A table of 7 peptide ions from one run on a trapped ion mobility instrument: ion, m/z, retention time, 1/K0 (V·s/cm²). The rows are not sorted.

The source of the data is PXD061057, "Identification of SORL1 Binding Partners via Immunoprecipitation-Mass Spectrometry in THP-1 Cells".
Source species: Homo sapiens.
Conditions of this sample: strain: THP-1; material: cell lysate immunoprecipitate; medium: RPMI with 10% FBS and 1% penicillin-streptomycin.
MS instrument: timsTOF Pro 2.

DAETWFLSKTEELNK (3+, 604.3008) RT 54.1 min; 1/K0 = 0.834
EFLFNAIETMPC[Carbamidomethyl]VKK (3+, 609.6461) RT 56.8 min; 1/K0 = 0.875
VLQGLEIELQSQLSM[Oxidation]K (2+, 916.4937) RT 57.5 min; 1/K0 = 1.184
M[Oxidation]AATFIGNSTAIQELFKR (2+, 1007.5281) RT 60.4 min; 1/K0 = 1.231
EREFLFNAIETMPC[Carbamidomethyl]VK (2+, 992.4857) RT 58.1 min; 1/K0 = 1.177
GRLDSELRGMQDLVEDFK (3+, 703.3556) RT 59.8 min; 1/K0 = 0.877
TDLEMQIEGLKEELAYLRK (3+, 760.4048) RT 63.2 min; 1/K0 = 0.992